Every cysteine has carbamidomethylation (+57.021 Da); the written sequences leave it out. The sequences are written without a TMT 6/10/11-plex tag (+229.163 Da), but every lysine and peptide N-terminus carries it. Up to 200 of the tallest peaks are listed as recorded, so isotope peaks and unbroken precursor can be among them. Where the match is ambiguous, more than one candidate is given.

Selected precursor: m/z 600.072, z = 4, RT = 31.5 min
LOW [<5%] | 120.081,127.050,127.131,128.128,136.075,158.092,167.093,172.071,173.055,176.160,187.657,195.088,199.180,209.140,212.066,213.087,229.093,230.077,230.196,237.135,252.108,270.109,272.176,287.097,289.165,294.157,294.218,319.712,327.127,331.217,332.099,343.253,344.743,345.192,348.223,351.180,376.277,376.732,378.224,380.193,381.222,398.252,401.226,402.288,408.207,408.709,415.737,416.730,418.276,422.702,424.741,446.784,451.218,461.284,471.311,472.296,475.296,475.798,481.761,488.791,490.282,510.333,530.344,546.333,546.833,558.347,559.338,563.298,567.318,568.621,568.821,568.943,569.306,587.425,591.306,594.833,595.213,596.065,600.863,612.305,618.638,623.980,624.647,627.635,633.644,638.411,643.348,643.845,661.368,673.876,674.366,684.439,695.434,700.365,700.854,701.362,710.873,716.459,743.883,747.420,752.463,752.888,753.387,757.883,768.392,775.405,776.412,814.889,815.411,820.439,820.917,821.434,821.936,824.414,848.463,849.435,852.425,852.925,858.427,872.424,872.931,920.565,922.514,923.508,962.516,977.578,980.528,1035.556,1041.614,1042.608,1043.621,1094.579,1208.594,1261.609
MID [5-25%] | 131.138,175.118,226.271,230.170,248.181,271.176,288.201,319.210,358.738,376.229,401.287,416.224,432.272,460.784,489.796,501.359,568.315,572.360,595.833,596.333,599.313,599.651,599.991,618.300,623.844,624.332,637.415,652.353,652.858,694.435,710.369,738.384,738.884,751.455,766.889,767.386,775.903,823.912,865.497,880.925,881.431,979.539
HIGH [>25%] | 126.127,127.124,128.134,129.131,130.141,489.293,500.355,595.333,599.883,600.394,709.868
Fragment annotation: {"175.118": "y1", "288.201": "y2", "401.287": "y3", "500.355": "y4", "637.415": "y5", "319.210": "y5++", "694.435": "y6", "751.455": "y7", "376.229": "y7++", "865.497": "y8", "922.514": "y9", "979.539": "y10", "1094.579": "y11", "587.425": "b1", "294.218": "b1++", "358.738": "b2++", "432.272": "b3++", "920.565": "b4", "460.784": "b4++", "977.578": "b5", "489.293": "b5++", "595.333": "b7++", "623.844": "b8++", "652.353": "b9++", "709.868": "b10++", "738.384": "b11++", "766.889": "b12++", "823.912": "b13++", "852.425": "b14++", "880.925": "b15++", "158.092": "y1-NH3", "271.176": "y2-NH3", "848.463": "y8-NH3", "424.741": "y8-NH3++", "962.516": "y10-NH3", "481.761": "y10-NH3++", "643.348": "b9-H2O++", "700.854": "b10-H2O++", "757.883": "b12-H2O++", "872.424": "b15-NH3++", "167.093": "internal GH-CO", "172.071": "internal GN", "173.055": "internal DG", "195.088": "internal GH", "209.140": "internal HV-CO", "213.087": "internal PD", "229.093": "internal GGN", "230.077": "internal DGG", "237.135": "internal HV", "252.108": "internal GGH", "270.109": "internal GPD", "287.097": "internal GGDG", "294.157": "internal GHV", "327.127": "internal GGPD", "120.081": "immonium F", "230.170": "cleaved tag", "126.127": "reporter", "127.124": "reporter", "127.131": "reporter", "128.128": "reporter", "128.134": "reporter", "129.131": "reporter", "130.141": "reporter", "131.138": "reporter", "319.712": "y5++ M+1", "376.732": "y7++ M+1", "402.288": "y3 M+1", "461.284": "b4++ M+1", "489.796": "b5++ M+1", "501.359": "y4 M+1", "595.833": "b7++ M+1", "596.333": "b7++ M+2", "643.845": "b9-H2O++ M+1", "652.858": "b9++ M+1", "695.434": "y6 M+1", "701.362": "b10-H2O++ M+1", "710.369": "b10++ M+1", "710.873": "b10++ M+2", "738.884": "b11++ M+1", "752.463": "y7 M+1", "767.386": "b12++ M+1", "824.414": "b13++ M+1", "852.925": "b14++ M+1", "872.931": "b15-NH3++ M+1", "881.431": "b15++ M+1"}
Interpretation: KEFGGPDGGDGGNGGHVILR
Confidence: 0.99
Other contenders: none
Formula: C98[13C]8H167N29[15N]2O32; Share of listed intensity explained: 64%; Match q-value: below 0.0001; Protein: Mitochondrial ribosome-associated GTPase 2 (MTG2, Q9H4K7); Position in protein: 98-117; Neutral mass: 2396.259 Da

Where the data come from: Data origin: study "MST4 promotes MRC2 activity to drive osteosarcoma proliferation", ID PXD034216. The sample was taken from Homo sapiens. Proteolysis was carried out with trypsin. Acquired on Orbitrap Fusion with HCD.